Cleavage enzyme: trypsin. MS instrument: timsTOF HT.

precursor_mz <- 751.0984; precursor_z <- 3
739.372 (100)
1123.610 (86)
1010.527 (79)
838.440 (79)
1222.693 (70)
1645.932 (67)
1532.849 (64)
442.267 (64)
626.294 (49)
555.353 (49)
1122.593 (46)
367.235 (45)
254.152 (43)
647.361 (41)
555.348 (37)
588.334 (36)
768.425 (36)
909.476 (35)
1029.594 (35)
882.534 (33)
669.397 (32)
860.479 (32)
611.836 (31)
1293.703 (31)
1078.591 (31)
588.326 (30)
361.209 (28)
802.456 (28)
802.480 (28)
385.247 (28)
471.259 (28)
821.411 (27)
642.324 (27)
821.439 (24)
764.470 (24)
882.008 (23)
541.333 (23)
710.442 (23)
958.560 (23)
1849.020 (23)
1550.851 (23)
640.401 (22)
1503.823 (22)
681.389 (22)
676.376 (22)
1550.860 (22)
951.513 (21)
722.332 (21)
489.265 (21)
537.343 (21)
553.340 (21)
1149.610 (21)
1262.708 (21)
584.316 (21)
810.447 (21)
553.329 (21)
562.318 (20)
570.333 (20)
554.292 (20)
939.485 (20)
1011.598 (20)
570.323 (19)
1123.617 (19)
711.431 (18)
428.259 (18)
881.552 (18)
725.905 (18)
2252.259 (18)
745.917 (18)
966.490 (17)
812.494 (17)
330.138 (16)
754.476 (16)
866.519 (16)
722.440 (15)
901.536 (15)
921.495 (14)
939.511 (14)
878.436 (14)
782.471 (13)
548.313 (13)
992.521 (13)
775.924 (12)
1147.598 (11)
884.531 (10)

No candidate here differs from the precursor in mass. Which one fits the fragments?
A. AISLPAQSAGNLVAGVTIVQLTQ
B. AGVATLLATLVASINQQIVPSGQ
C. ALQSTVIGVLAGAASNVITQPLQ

A = AISLPAQSAGNLVAGVTIVQLTQ. The matched b and y ions number 16 for A, 0 for B and 0 for C.

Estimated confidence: 99%
What each peak is: 254.152 is b3-H2O | 330.138 is internal SAGN | 361.209 is y3 | 367.235 is b4-H2O | 385.247 is b4 | 442.267 is internal TIVQ | 471.259 is y4-H2O | 489.265 is y4 | 553.329 is b6 | 570.323 is y5-H2O | 588.334 is y5 | 681.389 is b7 | 768.425 is b8 | 802.456 is y7 | 821.439 is b9-H2O | 901.536 is y8 | 958.560 is y9 | 992.521 is b11-H2O | 1010.527 is b11 | 1011.598 is y10-H2O | 1029.594 is y10 | 1123.610 is b12 | 1222.693 is b13 | 1293.703 is b14 | 1532.849 is b17-H2O | 1550.851 is b17 | 1645.932 is b18-H2O | 1849.020 is y19-H2O